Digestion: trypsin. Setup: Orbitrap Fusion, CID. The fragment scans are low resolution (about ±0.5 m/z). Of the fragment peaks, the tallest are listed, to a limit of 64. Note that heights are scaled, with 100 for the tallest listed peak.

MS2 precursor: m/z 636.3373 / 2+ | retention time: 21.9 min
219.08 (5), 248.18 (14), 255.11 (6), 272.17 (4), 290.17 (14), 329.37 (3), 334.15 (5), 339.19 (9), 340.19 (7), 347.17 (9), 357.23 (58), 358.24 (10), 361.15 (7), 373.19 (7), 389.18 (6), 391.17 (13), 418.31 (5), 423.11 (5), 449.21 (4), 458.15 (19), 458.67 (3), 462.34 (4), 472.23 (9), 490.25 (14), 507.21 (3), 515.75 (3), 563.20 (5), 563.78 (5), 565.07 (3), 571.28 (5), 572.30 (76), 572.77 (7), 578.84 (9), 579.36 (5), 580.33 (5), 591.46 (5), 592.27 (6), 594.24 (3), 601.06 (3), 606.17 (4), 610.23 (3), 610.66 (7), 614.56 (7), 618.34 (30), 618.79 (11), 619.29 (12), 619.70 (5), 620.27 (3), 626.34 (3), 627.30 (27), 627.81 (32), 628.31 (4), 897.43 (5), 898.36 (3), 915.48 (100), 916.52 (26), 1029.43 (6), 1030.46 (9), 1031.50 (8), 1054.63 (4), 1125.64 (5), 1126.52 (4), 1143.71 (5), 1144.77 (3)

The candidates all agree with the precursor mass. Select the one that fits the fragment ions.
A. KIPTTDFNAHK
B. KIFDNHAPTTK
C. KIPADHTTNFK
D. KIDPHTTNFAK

Choose D, KIDPHTTNFAK.

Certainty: almost certain
Peaks accounted for:
915.48,y8
458.15,y8^2
1030.46,y9
1143.71,y10
572.30,y10^2
357.23,b3
591.46,b5
1054.63,b9
347.17,y3-H2O
462.34,y4-NH3
897.43,y8-H2O
339.19,b3-H2O
329.37,a3
627.81,precursor-H2O^2
358.24,b3 iso1
916.52,y8 iso1
1144.77,y10 iso1